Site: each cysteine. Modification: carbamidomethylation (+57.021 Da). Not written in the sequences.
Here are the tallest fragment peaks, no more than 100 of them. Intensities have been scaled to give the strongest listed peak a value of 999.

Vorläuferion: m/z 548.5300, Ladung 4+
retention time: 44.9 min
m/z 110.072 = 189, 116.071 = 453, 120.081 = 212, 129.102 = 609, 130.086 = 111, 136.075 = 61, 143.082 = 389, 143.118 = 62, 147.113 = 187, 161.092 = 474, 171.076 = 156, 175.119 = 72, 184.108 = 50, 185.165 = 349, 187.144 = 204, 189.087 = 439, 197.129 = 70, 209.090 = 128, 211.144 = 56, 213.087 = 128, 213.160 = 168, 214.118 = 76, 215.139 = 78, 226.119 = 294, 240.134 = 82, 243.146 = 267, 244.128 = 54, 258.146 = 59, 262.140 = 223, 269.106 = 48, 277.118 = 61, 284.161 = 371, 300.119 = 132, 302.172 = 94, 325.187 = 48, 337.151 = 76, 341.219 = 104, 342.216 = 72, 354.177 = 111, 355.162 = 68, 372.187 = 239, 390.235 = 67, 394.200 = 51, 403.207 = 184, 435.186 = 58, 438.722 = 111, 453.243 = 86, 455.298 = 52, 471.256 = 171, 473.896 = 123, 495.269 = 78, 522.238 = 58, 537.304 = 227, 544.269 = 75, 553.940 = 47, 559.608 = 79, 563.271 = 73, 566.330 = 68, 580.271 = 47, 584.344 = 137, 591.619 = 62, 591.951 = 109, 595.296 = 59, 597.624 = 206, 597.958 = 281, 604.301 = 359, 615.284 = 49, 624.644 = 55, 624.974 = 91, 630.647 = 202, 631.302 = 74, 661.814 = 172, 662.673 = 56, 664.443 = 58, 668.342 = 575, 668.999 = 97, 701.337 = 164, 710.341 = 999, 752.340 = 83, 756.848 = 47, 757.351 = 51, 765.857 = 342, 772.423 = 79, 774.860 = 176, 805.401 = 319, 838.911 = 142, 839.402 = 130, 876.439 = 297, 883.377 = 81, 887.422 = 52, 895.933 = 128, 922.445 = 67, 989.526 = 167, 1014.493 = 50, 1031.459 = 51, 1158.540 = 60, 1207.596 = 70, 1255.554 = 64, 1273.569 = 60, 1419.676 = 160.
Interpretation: STLVNKEPDSMLAHMFKDK - 0.99
Modifications: none; Elemental formula: C95H155N25O30S2; Calculated mass: 2190.0813 Da; Organism: Homo sapiens; Neutral mass: 2190.091 Da
Peak labels: 110.07 [Imm-H], 120.08 [Imm-F], 129.10 [y1-H2O+], 130.09 [y1-NH3+], 147.11 [y1+], 161.09 [a2+], 171.08 [b2-H2O+], 185.17 [int(LV-CO)], 187.14 [int(TL-CO)], 189.09 [b2+], 197.13 [int(TL-H2O)], 213.09 [int(PD)], 213.16 [int(LV)], 214.12 [int(VN)], 215.14 [int(TL)], 240.13 [int(KE-H2O)], 243.15 [int(NK)], 244.13 [y2-H2O+], 258.15 [int(KE)], 262.14 [y2+], 269.11 [int(HM)], 284.16 [b3-H2O+], 300.12 [int(PDS)], 302.17 [b3+], 342.22 [int(VNK)], 354.18 [int(NKE-H2O)], 372.19 [int(NKE)], 390.24 [y3+], 394.20 [y6-H2O++], 403.21 [y6++], 438.72 [y7++], 455.30 [int(LVNK)], 471.26 [int(VNKE)], 473.90 [y12+++], 495.27 [y8++], 522.24 [int(MFKD)], 537.30 [y4+], 544.27 [precursor-NH3++++], 559.61 [y14+++], 595.30 [y10-H2O++], 597.62 [y15+++], 597.96 [y15+++ isotope], 604.30 [y10++], 615.28 [int(PDSMLA)], 630.65 [y16+++], 661.81 [y11++], 668.34 [y5+], 701.34 [y12-H2O++], 710.34 [y12++], 765.86 [y13-H2O++], 772.42 [b7+], 774.86 [y13++], 805.40 [y6+], 838.91 [y14++], 876.44 [y7+], 887.42 [y15-NH3++], 895.93 [y15++], 989.53 [y8+], 1207.60 [y10+], 1419.68 [y12+]

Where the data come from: Species of origin: Homo sapiens. The proteins had been digested by trypsin. MS/MS fragmentation: HCD.